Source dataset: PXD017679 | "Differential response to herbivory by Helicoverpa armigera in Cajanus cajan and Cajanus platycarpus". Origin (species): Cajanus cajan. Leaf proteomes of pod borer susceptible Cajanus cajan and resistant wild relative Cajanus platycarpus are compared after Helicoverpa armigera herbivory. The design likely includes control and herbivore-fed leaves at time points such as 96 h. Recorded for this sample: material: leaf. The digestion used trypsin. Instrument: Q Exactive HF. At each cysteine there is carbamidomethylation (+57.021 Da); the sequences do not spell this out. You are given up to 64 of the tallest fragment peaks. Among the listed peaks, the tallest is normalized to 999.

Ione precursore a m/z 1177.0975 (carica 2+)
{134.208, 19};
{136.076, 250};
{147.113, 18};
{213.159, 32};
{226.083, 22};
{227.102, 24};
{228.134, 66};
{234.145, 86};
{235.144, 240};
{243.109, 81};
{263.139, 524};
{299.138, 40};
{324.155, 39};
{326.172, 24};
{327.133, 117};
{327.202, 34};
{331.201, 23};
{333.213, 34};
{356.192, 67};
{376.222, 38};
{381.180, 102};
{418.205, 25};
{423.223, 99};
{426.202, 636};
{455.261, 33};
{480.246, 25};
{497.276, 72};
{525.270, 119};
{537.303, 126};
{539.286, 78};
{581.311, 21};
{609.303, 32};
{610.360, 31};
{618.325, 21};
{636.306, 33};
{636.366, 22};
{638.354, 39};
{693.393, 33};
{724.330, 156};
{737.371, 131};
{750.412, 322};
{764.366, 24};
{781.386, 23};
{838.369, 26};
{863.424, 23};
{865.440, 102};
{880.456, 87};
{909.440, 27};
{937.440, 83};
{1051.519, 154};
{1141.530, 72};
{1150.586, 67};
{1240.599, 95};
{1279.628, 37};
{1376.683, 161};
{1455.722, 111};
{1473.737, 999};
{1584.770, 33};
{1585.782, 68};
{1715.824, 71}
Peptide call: VYYVLNQPPEVWDGGVGFVSK [0.99]
Molecular formula: C112H161N25O31 | Calculated mass: 2352.1790 Da | Share of listed intensity explained: 89% | Source protein: NADH-cytochrome b5 reductase (KK1_034177, A0A151RP50) | Residues: 213-233 | Protein's organism: Cajanus cajan | Neutral mass: 2352.180 Da | Order not shown by the fragments: V1-Y2, N6-Q7, G17-F18
Peak identities: 136.08 -> imm. Y, 147.11 -> y1, 213.16 -> int(VL), 227.10 -> int(PE), 228.13 -> int(LN), 234.15 -> y2, 235.14 -> a2, 243.11 -> int(NQ), 263.14 -> b2, 299.14 -> int(YY-28), 324.16 -> int(PPE), 326.17 -> int(PEV), 327.13 -> int(YY), 327.20 -> int(VLN), 333.21 -> y3, 356.19 -> int(LNQ), 376.22 -> int(YVL), 423.22 -> int(PPEV), 426.20 -> b3, 455.26 -> int(VLNQ), 497.28 -> a4, 525.27 -> b4, 537.30 -> y5, 539.29 -> int(YYVL), 609.30 -> int(PPEVW), 610.36 -> a5, 636.37 -> y6, 638.35 -> b5, 693.39 -> y7, 724.33 -> int(PPEVWD), 737.37 -> y14^2, 750.41 -> y8, 863.42 -> b7-17, 865.44 -> y9, 880.46 -> b7, 1051.52 -> y10, 1150.59 -> y11, 1279.63 -> y12, 1376.68 -> y13, 1455.72 -> y14-18, 1473.74 -> y14, 1584.77 -> y15-17, 1715.82 -> y16